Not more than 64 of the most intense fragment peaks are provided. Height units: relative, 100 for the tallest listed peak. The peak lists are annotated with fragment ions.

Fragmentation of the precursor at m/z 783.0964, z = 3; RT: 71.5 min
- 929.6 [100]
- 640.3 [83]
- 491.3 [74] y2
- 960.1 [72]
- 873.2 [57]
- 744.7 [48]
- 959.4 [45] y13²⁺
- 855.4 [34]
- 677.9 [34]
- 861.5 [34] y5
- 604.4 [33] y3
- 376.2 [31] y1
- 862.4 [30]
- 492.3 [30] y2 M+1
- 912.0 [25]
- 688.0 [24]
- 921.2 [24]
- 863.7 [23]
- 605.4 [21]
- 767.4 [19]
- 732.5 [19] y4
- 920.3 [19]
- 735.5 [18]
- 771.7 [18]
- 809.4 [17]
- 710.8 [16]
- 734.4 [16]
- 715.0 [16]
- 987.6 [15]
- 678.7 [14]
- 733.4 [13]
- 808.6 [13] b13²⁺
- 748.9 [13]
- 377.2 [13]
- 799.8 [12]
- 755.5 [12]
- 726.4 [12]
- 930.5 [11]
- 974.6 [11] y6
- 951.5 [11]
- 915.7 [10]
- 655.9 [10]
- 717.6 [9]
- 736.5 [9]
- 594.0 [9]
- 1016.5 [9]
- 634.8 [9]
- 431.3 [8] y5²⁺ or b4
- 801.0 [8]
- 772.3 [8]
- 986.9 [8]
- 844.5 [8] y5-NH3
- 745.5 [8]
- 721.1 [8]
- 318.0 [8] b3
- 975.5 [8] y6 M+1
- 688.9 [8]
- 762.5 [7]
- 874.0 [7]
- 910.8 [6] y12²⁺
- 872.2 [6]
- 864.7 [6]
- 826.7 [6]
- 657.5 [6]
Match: STELPGK[+229.1629]NESTIEQIDK[+229.1629]
Confidence: 0.99
PTMs: a TMT 6/10/11-plex tag on K7 and a TMT 6/10/11-plex tag on K17; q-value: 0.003; Protein's organism: Homo sapiens; Order not shown by the fragments: S1-E3, G6-T11

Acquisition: Taxon: Homo sapiens. Recorded for this sample: strain: SH-SY5Y; material: cell lysate; extract: streptavidin enrichment of probe-labelled proteins. Proteolytic enzyme: trypsin. Spectra were acquired by CID fragmentation; the instrument was Orbitrap Fusion Lumos. The fragment scans are low resolution (about ±0.5 m/z).